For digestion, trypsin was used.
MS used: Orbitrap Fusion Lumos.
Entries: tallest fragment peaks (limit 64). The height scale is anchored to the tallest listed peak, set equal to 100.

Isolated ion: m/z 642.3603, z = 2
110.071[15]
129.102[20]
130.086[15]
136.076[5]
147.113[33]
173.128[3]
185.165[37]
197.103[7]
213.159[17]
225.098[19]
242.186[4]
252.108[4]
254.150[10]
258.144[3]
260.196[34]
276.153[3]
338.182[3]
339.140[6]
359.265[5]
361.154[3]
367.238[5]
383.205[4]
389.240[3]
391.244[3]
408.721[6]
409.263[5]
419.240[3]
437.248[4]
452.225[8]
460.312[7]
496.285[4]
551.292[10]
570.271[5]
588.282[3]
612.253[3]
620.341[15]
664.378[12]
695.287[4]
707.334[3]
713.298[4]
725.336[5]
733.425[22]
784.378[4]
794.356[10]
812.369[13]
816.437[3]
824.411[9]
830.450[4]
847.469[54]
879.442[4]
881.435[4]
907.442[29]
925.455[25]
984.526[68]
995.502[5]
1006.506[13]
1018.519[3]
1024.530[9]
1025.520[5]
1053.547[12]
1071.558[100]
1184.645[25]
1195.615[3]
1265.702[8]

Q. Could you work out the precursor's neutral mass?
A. A neutral mass of 1282.706 Da follows from (m/z − 1.00728) × 2.

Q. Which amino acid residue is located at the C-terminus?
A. The residue is lysine (K).

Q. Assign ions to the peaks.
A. y1+ +K = 147.113 | y2+ +L = 260.196 | y3+ +V = 359.265 | y4+ +T = 460.312 | y5+ +C[Carbamidomethyl] = 620.341 | y6+ +L = 733.425 | y7+ +N = 847.469 | y8+ +H = 984.526 | y9+ +S = 1071.558 | y10+ +L = 1184.645 | b2+ +VL = 213.159 | b4+ +SH = 437.248 | b5+ +N = 551.292 | b5++ = 276.153 | b6+ +L = 664.378 | b7+ +C[Carbamidomethyl] = 824.411 | b8+ +T = 925.455 | b9+ +V = 1024.530 | y1-H2O+ = 129.102 | y1-NH3+ = 130.086 | y2-H2O+ = 242.186 | y7-NH3+ = 830.450 | y9-H2O+ = 1053.547 | b4-H2O+ = 419.240 | b8-H2O+ = 907.442 | b9-H2O+ = 1006.506 | a2+ = 185.165 | internal-SH-CO = 197.103 | internal-SH = 225.098 | internal-HN = 252.108 | internal-LSH = 338.182 | internal-SHN = 339.140 | internal-C[Carbamidomethyl]TV = 361.154 | internal-LSHN = 452.225 | imm H = 110.071

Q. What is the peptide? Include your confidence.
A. VLSHNLC[Carbamidomethyl]TVLK
Estimated confidence: 0.99

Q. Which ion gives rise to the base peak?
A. The ion y9+ gives the peak at m/z 1071.558; it corresponds to the last 9 residues (SHNLCTVLK), charge 1+.

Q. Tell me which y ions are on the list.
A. y1, y2, y3, y4, y5, y6, y7, y8, y9 and y10.

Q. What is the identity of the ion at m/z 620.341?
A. m/z 620.341 is assigned as y5+, that is, the last 5 residues (CTVLK), charge 1+.